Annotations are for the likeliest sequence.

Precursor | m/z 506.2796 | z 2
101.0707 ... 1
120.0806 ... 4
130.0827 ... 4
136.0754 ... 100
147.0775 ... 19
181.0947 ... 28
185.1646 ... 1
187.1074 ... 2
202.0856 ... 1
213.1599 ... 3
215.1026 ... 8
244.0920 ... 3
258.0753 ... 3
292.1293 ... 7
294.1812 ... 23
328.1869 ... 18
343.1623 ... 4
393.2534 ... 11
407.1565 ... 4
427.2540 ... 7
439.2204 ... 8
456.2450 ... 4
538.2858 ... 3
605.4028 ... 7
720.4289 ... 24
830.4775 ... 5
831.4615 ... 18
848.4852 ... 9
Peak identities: y2 (294.1812), y3 (393.2534), y5 (605.4028), y6 (720.4289), y7 (848.4852), b2 (292.1293), b3 (407.1565), y7-H2O (830.4775), y7-NH3 (831.4615), int. VL-CO (185.1646), int. DV-CO (187.1074), int. VL (213.1599), int. DV (215.1026), int. QD (244.0920), int. DVL (328.1869), int. QDV (343.1623), int. DVLV (427.2540), int. QDVL (456.2450), immonium Q (101.0707), immonium F (120.0806), immonium Y (136.0754)
Peptide matches: {"YQDVLVFK": "high"}
Mods: none
Molecular formula: C49H74N10O13
Theoretical neutral mass: 1010.5437 Da
Error: +1.0 ppm
Bonds covered: 5 of 7
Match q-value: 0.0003
Precursor neutral mass: 1010.545 Da
Residues the ladder does not order: V4-L5, F7-K8

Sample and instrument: Protein cleavage by trypsin.